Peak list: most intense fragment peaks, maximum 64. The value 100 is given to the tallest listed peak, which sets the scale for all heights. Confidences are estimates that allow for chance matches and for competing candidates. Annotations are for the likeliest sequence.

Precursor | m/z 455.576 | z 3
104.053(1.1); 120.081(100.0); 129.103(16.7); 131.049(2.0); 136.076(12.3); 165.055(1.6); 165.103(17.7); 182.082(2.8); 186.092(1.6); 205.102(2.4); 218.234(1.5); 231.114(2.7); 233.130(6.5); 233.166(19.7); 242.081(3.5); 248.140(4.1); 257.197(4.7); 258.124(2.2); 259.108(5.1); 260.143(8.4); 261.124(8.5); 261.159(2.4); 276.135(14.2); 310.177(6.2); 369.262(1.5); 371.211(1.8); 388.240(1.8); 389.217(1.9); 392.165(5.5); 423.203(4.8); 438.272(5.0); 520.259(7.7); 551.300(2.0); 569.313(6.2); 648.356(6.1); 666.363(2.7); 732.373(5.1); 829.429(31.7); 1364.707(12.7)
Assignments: 104.05 M immonium | 120.08 F immonium | 136.08 Y immonium | 182.08 y1 | 233.13 PY-CO internal | 233.17 FI-CO internal | 248.14 a2 | 257.20 KK internal | 258.12 b2-H2O | 259.11 b2-NH3 | 260.14 MK internal | 261.12 PY internal | 261.16 FI internal | 276.14 b2 | 310.18 y2 | 388.24 MKK internal | 389.22 QFI internal | 392.17 PYM internal | 423.20 b3 | 438.27 y3 | 520.26 PYMK internal | 551.30 y4-H2O | 569.31 y4 | 648.36 PYMKK internal | 732.37 y5 | 829.43 y6 | 1364.71 parent
Call: FQFIPYMKKY
Confidence: 0.99
Modifications: none
Formula: C69H97N13O14S
Explained intensity: 84%
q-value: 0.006
Protein: Methylsterol monooxygenase 1 (MSMO1, Q15800)
Protein positions: 72-81
Species: Homo sapiens

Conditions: Taxonomy: Homo sapiens. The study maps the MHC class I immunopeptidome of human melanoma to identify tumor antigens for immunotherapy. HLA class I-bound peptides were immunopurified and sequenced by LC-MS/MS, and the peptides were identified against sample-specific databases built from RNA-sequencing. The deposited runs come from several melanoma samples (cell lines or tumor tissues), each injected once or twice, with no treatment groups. The sample: extract: MHC class I immunoprecipitated peptides. No enzymatic digestion preceded the measurement of these peptides. The mass spectrometer was orbitrap.